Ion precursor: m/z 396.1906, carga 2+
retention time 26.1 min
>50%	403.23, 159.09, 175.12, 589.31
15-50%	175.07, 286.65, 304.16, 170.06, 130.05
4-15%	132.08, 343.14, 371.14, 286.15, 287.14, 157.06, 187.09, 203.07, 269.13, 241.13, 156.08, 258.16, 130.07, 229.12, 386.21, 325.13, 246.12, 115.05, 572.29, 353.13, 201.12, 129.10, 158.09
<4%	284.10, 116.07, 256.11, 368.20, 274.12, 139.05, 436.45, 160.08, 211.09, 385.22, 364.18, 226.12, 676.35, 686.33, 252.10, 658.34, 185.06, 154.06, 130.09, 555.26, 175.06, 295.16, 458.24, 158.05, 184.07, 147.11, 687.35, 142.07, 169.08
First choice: DSWVER (confidence 99%)
Modified residues: none | Intensity explained: 73% | From protein: Lanosterol 14-alpha demethylase (CYP51A1, Q16850)
Annotation:
175.12 y1
304.16 y2
403.23 y3
589.31 y4
295.16 y4^2
676.35 y5
203.07 b2
158.09 y1-NH3
286.15 y2-H2O
287.14 y2-NH3
385.22 y3-H2O
386.21 y3-NH3
572.29 y4-NH3
286.65 y4-NH3^2
658.34 y5-H2O
185.06 b2-H2O
371.14 b3-H2O
175.07 a2
201.12 internal-VE-CO
229.12 internal-VE
246.12 internal-SW-CO
256.11 internal-SW-H2O
274.12 internal-SW
159.09 imm(W)

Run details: Sample from Homo sapiens. Proteolysis was carried out with trypsin. Tandem mass spectra were obtained by HCD.